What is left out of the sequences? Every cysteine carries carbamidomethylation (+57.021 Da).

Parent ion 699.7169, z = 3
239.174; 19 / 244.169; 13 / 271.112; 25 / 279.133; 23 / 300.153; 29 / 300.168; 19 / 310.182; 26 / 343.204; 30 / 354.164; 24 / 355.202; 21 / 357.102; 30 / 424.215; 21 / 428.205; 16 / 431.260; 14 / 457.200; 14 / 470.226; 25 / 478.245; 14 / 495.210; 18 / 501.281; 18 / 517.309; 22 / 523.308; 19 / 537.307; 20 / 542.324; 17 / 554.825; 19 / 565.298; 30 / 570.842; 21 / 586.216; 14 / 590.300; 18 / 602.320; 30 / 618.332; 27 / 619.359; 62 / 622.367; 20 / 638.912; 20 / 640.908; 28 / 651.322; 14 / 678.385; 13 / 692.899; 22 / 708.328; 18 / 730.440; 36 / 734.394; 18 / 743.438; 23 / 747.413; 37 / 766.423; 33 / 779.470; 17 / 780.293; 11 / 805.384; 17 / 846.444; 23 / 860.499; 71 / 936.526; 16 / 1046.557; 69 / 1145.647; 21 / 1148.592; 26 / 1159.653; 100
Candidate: ALPDGPVVISPDGLFPSLFR
Confidence: probable
Elemental formula: C99H153N23O27
Monoisotopic mass: 2096.1306 Da
Share of listed intensity explained: 17%
Backbone bonds with an ion: 5 of 19
Neutral mass: 2096.129 Da
Annotation:
310.182: y5(2+)
431.260: y7-18(2+)
602.320: y5-17
618.332: y11(2+)
619.359: y5
766.423: y6
936.526: y8
1148.592: y10

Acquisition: Origin (species): Arabidopsis thaliana. Sample conditions: extract: IgG bead affinity purification, in-gel tryptic digest. Digestion: trypsin. Instrument of acquisition: maXis.